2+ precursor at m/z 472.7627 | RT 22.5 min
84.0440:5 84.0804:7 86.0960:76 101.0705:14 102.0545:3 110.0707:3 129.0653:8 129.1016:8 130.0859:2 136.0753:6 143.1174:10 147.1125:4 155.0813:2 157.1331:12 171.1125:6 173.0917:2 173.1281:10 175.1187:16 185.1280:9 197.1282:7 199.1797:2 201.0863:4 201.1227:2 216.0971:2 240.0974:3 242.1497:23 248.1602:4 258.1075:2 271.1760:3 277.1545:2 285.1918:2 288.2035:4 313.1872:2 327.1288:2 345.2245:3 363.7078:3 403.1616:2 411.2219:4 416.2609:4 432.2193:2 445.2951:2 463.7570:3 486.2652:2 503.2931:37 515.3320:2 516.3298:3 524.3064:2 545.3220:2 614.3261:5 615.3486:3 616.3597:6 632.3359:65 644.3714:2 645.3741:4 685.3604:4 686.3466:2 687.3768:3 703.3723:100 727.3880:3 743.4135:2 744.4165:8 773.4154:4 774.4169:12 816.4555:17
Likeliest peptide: GALAESQLR
Confidence in the match: 99%
Competing matches: none
PTMs: none
Formula: C39H69N13O14
Precursor error: +2.3 ppm
Matched intensity: 74%
Source protein: Oxidoreductase, 2OG-Fe(II) oxygenase family protein (TGME49_290920, S8G8I7)
Precursor neutral mass: 943.511 Da
Order taken from the database: G1-A2
Annotation: immonium E-H2O = 84.0440; immonium L/I = 86.0960; a2 = 101.0705; immonium E = 102.0545; b2 = 129.0653; internal-AL-CO = 157.1331; internal-AE-CO = 173.0917; y1 = 175.1187; internal-AL = 185.1280; internal-AE = 201.0863; internal-SQ = 216.0971; b3 = 242.1497; y2-NH3 = 271.1760; a4 = 285.1918; y2 = 288.2035; b4 = 313.1872; y3 = 416.2609; precursor-H2O^2 = 463.7570; y4-NH3 = 486.2652; y4 = 503.2931; y5-H2O = 614.3261; y5 = 632.3359; y6-H2O = 685.3604; y6-NH3 = 686.3466; y6 = 703.3723; y7 = 816.4555

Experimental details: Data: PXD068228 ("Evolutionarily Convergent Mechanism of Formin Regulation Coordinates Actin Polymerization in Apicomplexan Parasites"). The sample analysed here came from Toxoplasma gondii ME49. Sample conditions: strain: ME49; extract: in-gel tryptic digest. Protease for the digest: trypsin. Spectra from Orbitrap Eclipse.